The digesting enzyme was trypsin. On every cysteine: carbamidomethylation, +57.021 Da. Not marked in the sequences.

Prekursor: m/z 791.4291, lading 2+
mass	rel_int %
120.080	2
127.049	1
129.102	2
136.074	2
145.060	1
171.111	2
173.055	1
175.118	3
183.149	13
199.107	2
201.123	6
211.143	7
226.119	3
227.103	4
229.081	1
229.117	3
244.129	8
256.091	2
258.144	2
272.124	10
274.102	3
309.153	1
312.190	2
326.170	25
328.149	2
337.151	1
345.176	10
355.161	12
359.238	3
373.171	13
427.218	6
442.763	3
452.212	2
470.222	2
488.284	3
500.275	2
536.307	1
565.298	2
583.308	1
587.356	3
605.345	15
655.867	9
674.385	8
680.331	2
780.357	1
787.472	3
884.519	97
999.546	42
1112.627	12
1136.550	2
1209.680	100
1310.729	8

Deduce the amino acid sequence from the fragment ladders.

The 2+ precursor at m/z 791.4291 corresponds to a neutral mass of 1580.844 Da.

The y-ion series, read from the C-terminus, with a start of 19.018 (water plus a proton):
y1 175.118: +156.100 = R
y3 359.238: +184.120 = a gap (could be A + L/I, in either order)
y4 488.284: +129.046 = E
y5 587.356: +99.072 = V
y6 674.385: +87.029 = S
y7 787.472: +113.087 = L/I
y8 884.519: +97.047 = P
y9 999.546: +115.027 = D
y10 1112.627: +113.081 = L/I
y11 1209.680: +97.053 = P
y12 1310.729: +101.049 = T
Gap between the last y ion and the whole peptide (MH+): 271.12 = a gap (could be D + R, in either order)

Stepping through the b ions from the N-terminus, beginning from a proton (1.007):
b2 173.055: +172.048 = a gap (could be D + G, in either order)
b3 272.124: +99.069 = V
b4 373.171: +101.047 = T
b5 470.222: +97.051 = P
b6 583.308: +113.086 = L/I

Combined: [gap 172.048]VTPLDPLSVE[gap 184.120]R. These steps give only the mass of each gap. Read L as L or I.

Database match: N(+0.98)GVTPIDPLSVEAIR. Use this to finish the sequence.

172.048 Da is N(+0.98)G, whose residues add up to 172.048.
184.120 Da is AI, whose residues add up to 184.121.
Its calculated mass is 1580.841 Da, and the precursor gives 1580.844.

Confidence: 99%
Identified fragments:
1209.680 y11
884.519 y8
999.546 y9
326.170 int(PID)
605.345 y11(2+)
373.171 b4
183.149 int(PI-CO)
1112.627 y10
355.161 b4-H2O
272.124 b3
345.176 a4
655.867 y12(2+)
674.385 y6
244.129 a3
1310.729 y12
211.143 int(PI)
427.218 int(TPID)
201.123 int(VT)
442.763 y8(2+)
587.356 y5
359.238 y3
787.472 y7
175.118 y1
488.284 y4
229.117 int(ID)
199.107 int(TP)
258.144 int(GVT)
171.111 int(TP-CO)
565.298 b6-H2O
452.212 b5-H2O
500.275 y9(2+)
470.222 b5
680.331 b7-H2O
312.190 int(TPI)
145.060 a2
583.308 b6
536.307 int(PIDPL)
173.055 b2